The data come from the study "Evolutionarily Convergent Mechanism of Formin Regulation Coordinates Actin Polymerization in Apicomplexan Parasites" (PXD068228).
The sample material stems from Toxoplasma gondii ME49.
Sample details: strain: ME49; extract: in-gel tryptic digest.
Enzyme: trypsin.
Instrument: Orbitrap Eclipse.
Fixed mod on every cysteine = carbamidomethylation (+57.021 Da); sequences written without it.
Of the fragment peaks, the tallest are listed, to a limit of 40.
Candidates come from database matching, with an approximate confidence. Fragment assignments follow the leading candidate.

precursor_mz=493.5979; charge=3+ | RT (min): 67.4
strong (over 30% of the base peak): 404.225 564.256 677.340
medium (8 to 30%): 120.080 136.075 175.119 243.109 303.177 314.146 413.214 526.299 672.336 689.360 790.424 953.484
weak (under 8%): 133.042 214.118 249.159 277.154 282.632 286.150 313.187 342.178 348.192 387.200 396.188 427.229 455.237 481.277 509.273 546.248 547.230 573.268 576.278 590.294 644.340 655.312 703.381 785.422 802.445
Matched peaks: [(175.119, "y1+"), (303.177, "y3+"), (404.225, "y4+"), (564.256, "y5+"), (282.632, "y5++"), (677.340, "y6+"), (790.424, "y7+"), (953.484, "y8+"), (214.118, "b2+"), (342.178, "b3+"), (413.214, "b4+"), (526.299, "b5+"), (689.360, "b6+"), (802.445, "b7+"), (286.150, "y3-NH3+"), (387.200, "y4-NH3+"), (546.248, "y5-H2O+"), (547.230, "y5-NH3+"), (396.188, "b4-NH3+"), (509.273, "b5-NH3+"), (672.336, "b6-NH3+"), (785.422, "b7-NH3+"), (243.109, "int NQ"), (249.159, "int IY-CO"), (277.154, "int IY"), (313.187, "int QAI"), (314.146, "int NQA"), (348.192, "int AIY"), (427.229, "int NQAI"), (133.042, "imm. C(cam)"), (136.075, "imm. Y")]
Matches:
- VNQAIYLICTGAR	high
PTMs: only the fixed ones
Chemical formula: C64H107N19O19S
Monoisotopic mass: 1477.7711 Da
Intensity explained: 89%
Cleavages seen: 10 of 12
Order not shown by the fragments: V1-N2, G11-A12